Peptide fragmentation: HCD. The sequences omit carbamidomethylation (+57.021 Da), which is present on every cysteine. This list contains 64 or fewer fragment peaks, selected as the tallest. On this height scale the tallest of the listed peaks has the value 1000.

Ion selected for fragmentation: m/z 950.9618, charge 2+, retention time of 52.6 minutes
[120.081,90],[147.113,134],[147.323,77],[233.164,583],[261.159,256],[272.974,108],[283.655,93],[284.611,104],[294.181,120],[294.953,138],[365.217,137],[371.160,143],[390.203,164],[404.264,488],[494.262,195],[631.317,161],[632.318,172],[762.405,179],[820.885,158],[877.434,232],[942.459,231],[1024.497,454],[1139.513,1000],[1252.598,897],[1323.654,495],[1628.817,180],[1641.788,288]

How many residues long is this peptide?
Residue count: 17.

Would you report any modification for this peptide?
The answer is no.

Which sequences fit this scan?
FIETSALDSTNVEEAFK [almost certain, 99%]

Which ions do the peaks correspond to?
immonium F at 120.08, y1 at 147.11, a2 at 233.16, b2 at 261.16, y2 at 294.18, y3 at 365.22, b3 at 390.20, y4 at 494.26, b6-H2O at 631.32, b7 at 762.41, y15++ at 820.89, b8 at 877.43, prec-NH3++ at 942.46, y9 at 1024.50, y10 at 1139.51, y11 at 1252.60, y12 at 1323.65

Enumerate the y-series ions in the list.
y1, y2, y3, y4, y9, y10, y11, y12 and y15.

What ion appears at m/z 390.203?
It is b3 at m/z 390.203: the first 3 residues (FIE), charge 1+.